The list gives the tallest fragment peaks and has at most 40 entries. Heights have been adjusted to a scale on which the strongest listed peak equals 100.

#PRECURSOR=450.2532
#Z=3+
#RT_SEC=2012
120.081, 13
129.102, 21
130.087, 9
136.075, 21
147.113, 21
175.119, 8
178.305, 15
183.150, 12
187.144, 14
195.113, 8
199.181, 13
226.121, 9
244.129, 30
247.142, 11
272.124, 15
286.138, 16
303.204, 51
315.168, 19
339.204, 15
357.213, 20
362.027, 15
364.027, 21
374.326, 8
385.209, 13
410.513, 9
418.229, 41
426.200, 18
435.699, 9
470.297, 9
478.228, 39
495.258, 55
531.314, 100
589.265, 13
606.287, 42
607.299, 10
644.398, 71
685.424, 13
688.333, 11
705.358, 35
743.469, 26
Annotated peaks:
y1	147.113
y3	303.204
y4	418.229
y5	531.314
y6	644.398
y7	743.469
b2	244.129
b3	315.168
b4	478.228
b5	606.287
b6	705.358
y1-H2O	129.102
y1-NH3	130.087
b2-H2O	226.121
b5-NH3	589.265
b6-NH3	688.333
int. DGV	272.124
int. LDG	286.138
int. LDGV	385.209
Y immonium	136.075
Potential peptides:
1. KDAYQVILDGVK | 99%
Modified residues: none | Intensity explained: 67% | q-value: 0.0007 | Source protein: Apoptosis inhibitor 5 (API5, Q9BZZ5) | Protein positions: 25-36 | Order taken from the database: K1-D2, G10-V11

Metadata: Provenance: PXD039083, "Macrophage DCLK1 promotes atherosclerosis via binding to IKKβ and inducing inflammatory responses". Sample species: Homo sapiens. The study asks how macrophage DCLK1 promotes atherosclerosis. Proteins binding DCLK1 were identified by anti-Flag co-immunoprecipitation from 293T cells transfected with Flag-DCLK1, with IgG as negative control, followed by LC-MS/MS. Enzyme: trypsin. Mass spectrometer: Q Exactive Plus. Fragmentation method: HCD.